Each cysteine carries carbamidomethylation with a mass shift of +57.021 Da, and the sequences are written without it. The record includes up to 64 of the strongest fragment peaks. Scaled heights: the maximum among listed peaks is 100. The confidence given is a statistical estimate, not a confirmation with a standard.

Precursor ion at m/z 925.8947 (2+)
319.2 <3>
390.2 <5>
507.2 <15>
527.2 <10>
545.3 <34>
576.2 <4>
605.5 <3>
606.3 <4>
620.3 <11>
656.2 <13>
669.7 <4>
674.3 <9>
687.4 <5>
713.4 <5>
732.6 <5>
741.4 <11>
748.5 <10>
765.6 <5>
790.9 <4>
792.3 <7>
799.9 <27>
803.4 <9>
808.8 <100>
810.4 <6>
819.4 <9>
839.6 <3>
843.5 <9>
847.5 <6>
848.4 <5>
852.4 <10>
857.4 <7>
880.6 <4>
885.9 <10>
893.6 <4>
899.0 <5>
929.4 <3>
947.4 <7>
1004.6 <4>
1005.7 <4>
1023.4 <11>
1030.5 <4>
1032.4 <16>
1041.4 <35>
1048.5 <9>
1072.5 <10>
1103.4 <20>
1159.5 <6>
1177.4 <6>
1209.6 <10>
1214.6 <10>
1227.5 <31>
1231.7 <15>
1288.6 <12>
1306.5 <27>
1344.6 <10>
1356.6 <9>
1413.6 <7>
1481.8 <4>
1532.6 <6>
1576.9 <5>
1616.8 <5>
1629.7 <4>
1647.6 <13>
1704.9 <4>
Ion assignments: y3 = 319.2 | y5 = 545.3 | y6 = 674.3 | y7 = 803.4 | y9 = 1041.4 | y10 = 1227.5 | y11 = 1356.6 | y13 = 1616.8 | y13^2+ = 808.8 | y14^2+ = 852.4 | b6 = 810.4 | b7 = 947.4 | b8 = 1048.5 | b9 = 1177.4 | b10 = 1306.5 | b12 = 1532.6 | b13 = 1647.6 | y5-H2O = 527.2 | y6-H2O = 656.2 | y9-H2O = 1023.4 | y10-H2O = 1209.6 | y13-H2O^2+ = 799.9 | y14-H2O^2+ = 843.5 | b5-H2O = 606.3 | b6-H2O = 792.3 | b7-H2O = 929.4 | b8-H2O = 1030.5 | b9-H2O = 1159.5 | b10-H2O = 1288.6 | b13-H2O = 1629.7
Top hit: FSPYEWHTEEPEDGK
ID confidence: 99%
Runners-up: none
Modifications: none | Elemental formula: C84H111N19O29 | Calculated monoisotopic mass: 1849.7795 Da | Error: -2.5 ppm | Explained intensity: 64% | Bonds covered: 11 of 14 | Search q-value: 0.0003 | Precursor neutral mass: 1849.775 Da

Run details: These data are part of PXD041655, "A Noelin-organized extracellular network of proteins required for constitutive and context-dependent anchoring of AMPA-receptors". Species listed for the study: Mus musculus and Rattus norvegicus. Conditions of this sample: method: Orbitrap Elite, nanoLC-MS/MS, CID top-10, positive; genotype: Noelin-1/2/3 triple knockout; treatment: affinity purification with anti-GluA1-4 antibody mix. The proteins were cleaved with trypsin. Which fragmentation method? CID. MS2 resolution: low (0.5 m/z tolerance).